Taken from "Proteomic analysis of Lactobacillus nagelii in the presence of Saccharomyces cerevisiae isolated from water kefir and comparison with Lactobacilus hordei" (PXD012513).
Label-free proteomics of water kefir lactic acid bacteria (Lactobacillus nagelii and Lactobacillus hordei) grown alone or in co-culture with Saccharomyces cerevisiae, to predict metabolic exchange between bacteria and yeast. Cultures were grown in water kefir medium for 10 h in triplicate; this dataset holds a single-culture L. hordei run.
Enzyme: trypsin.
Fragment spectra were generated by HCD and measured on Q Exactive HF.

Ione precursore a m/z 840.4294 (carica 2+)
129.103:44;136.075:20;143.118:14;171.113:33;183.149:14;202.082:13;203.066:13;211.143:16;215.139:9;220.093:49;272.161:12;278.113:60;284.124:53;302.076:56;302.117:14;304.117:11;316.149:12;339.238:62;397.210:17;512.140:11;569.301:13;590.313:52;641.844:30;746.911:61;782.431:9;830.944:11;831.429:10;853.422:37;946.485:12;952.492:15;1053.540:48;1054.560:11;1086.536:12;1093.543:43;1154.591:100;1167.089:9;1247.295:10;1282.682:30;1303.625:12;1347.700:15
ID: VATDSLFENIKEINS (0.99)
Chemical formula: C73H118N18O27 | Theoretical neutral mass: 1678.8414 Da | Bonds covered: 6 of 14 | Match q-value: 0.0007 | Source protein: ComE operon protein 2 (BSQ49_07295, A0A3S6QQP0) | Measured neutral mass: 1678.844 Da | Order not shown by the fragments: V1-A2, D4-L6, E8-I10, K11-I13, N14-S15
Fragment matches:
590.313,y(5)
220.093,y(2)
1093.543,y(9)
171.113,b(2)
143.118,a(2)
569.301,b(6)-H2O
203.066,y(2)-NH3
202.082,y(2)-H2O
316.149,y(3)-NH3
946.485,y(8)
272.161,b(3)
304.117,int TDS
831.429,prec-H2O(2+)
Another precursor seems to contribute: DAPLKTTVTGLEMFR/2 at m/z 839.95, with b(3) 284.124, b(4) 397.210, y(7) 853.422, y(8) 952.492, y(9) 1053.540, y(10) 1154.591, y(11) 1282.682